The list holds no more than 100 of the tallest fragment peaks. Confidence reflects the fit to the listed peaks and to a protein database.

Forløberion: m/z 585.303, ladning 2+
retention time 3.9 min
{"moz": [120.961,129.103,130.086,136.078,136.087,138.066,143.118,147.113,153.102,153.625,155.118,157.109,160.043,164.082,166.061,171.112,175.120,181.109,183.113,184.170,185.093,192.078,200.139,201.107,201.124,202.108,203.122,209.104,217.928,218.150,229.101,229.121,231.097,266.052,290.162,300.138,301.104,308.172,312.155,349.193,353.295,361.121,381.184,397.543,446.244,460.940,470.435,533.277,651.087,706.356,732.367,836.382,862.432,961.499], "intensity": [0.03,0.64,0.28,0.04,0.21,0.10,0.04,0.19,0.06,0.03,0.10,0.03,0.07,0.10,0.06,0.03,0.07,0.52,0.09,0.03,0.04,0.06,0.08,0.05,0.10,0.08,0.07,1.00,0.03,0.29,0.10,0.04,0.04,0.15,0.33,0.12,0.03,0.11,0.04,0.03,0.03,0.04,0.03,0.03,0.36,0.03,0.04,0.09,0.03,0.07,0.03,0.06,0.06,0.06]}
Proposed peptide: HAVTEVSPMAK (99%)
Modifications: none
Calculated monoisotopic mass: 1168.5910 Da
Bonds covered: 7 of 10
Residues the ladder does not order: H1-A2, T4-V6
Assignments: 209.104 -> b(2)+, 129.103 -> y(1)-H2O+, 181.109 -> a(2)+, 446.244 -> y(4)+, 290.162 -> b(3)-H2O+, 218.150 -> y(2)+, 130.086 -> y(1)-NH3+, 147.113 -> y(1)+, 300.138 -> int. PMA, 308.172 -> b(3)+, 201.124 -> y(2)-NH3+, 229.101 -> int. PM, 533.277 -> y(5)+, 200.139 -> y(2)-H2O+, 706.356 -> b(7)-H2O+, 862.432 -> y(8)+, 961.499 -> y(9)+, 201.107 -> int. PM-CO, 185.093 -> int. SP, 143.118 -> int. AV-CO, 229.121 -> int. EV, 231.097 -> int. TE, 171.112 -> int. AV, 349.193 -> y(3)+

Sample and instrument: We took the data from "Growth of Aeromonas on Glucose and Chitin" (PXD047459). The study's record names Aeromonas bestiarum and Aeromonas rivuli. Sample details: strain: DSM 13956; material: culture supernatant (secretome); medium: M9 minimal medium with amorphous chitin 0.5 g/L. enzyme=trypsin. Fragment spectra were generated by HCD and measured on Q Exactive HF.